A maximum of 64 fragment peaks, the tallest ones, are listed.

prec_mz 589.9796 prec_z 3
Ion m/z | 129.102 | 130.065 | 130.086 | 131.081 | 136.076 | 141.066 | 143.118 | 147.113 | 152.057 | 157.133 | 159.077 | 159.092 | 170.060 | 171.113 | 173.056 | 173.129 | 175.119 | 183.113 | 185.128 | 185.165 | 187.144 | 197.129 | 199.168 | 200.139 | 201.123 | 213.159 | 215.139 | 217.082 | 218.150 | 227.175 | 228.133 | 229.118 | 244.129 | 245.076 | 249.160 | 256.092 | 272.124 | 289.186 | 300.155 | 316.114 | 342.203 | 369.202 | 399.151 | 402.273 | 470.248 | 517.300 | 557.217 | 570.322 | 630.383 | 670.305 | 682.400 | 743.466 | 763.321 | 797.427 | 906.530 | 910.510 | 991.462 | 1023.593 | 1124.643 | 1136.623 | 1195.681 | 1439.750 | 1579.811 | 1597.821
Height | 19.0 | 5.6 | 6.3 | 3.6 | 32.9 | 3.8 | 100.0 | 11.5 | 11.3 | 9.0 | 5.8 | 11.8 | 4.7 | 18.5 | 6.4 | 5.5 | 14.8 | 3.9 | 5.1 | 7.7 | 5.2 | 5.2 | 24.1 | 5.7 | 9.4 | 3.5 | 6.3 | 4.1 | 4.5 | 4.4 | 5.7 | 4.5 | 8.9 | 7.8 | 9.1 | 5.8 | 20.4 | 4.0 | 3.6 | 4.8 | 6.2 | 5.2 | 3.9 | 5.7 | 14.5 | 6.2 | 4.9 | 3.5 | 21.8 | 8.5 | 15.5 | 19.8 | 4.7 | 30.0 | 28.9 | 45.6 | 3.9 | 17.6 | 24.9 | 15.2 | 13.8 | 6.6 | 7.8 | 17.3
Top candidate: GIGTDEATIIDIVTH[Carbamidomethyl]R (highly likely, 90%)
Calculated monoisotopic mass: 1766.9163 Da | Precursor mass error: +0.4 ppm | Backbone bonds with an ion: 12 of 15 | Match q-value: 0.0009 | Order not shown by the fragments: G1-I2, D5-E6, I12-V13
Peaks accounted for: internal GT-CO (131.081), internal GT-H2O (141.066), a2 (143.118), internal GT (159.077), b2 (171.113), internal VT-CO (173.129), y1 (175.119), internal VT-H2O (183.113), internal IV-CO (185.165), internal TI-CO (187.144), internal TI-H2O (197.129), a3 (200.139), internal VT (201.123), internal IV (213.159), internal TI (215.139), internal TD (217.082), internal II (227.175), b3 (228.133), internal ID (229.118), internal DE (245.076), internal DEA (316.114), internal IID (342.203), y2 (369.202), y3 (470.248), y5 (682.400), y6 (797.427), y7 (910.510), y8 (1023.593), y9 (1124.643), y10 (1195.681), y12 (1439.750), y14-H2O (1579.811), y14 (1597.821)

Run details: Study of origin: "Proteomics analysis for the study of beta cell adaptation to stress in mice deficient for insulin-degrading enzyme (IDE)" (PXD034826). The origin of the sample is Mus musculus. The sample: strain: NOD; material: pancreatic islets. Digestion enzyme: trypsin. What were the spectra measured on? timsTOF. Fragments with a clear isotope pattern were recalculated as singly charged ions.